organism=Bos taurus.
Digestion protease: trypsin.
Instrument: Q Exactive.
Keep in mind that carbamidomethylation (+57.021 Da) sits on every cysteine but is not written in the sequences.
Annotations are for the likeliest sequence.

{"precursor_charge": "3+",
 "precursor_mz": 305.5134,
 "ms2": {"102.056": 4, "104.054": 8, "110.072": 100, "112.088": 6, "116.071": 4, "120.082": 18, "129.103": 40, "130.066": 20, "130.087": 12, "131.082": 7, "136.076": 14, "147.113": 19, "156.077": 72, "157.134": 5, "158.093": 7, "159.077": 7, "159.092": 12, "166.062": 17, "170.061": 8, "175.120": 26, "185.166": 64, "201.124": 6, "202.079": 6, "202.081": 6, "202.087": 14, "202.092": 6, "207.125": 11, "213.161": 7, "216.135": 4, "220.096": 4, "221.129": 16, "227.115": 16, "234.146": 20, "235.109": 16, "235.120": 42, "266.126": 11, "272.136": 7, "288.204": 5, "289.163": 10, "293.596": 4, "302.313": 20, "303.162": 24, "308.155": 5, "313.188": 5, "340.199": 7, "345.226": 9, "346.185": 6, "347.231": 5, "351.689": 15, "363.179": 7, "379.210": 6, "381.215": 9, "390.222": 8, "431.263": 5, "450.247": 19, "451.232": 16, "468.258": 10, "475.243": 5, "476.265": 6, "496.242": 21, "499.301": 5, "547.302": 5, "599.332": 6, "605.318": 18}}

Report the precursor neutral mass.
913.518 Da, the result of (m/z minus 1.00728) times 3.

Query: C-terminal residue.
Histidine (H)

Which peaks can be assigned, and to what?
156.077 (y_1+ +H), 227.115 (y_2+ +A), 340.199 (y_3+ +L), 468.258 (y_4+ +Q), 605.318 (y_5+ +H), 303.162 (y_5++), 351.689 (y_6++ +P), 213.161 (b_2+ +LV), 450.247 (y_4-H2O+), 451.232 (y_4-NH3+), 185.166 (a_2+), 313.188 (internal QLA), 363.179 (internal PHQ), 379.210 (internal HQL), 476.265 (internal PHQL), 547.302 (internal PHQLA), 110.072 (immonium H)

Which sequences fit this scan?
1) LVPHQLAH 99%

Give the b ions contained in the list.
b2.